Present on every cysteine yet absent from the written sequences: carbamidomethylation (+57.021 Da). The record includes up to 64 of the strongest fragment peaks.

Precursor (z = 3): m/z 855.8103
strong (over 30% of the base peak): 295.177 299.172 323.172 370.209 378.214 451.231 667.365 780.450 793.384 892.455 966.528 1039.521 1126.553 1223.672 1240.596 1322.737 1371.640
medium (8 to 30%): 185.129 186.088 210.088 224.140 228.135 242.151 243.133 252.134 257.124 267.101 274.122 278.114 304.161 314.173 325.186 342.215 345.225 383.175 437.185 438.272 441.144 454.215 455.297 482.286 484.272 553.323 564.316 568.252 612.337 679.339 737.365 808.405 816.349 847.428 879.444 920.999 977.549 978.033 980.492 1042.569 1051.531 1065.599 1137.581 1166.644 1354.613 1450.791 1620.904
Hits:
#1 LGQALELGYGLQVGTVWINAHGLR 99%
Modified residues: none
Error: +8.9 ppm
Bonds covered: 16 of 23
Species: Homo sapiens
Precursor neutral mass: 2564.409 Da
Annotated peaks:
ion	m/z
y3	345.225
y4	482.286
y5	553.323
y6	667.365
y7	780.450
y8	966.528
y9	1065.599
y10	1166.644
y11	1223.672
y12	1322.737
y13	1450.791
y15	1620.904
y17++	920.999
y18++	977.549
b3	299.172
b4	370.209
b6	612.337
a4	342.215
int(GQA)	257.124
int(GYG)	278.114
int(ALE)	314.173

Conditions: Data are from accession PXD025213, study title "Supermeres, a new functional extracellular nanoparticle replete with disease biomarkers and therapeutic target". The sample is from Homo sapiens. The digesting enzyme was trypsin. How were the spectra acquired? On Q Exactive Plus, using HCD.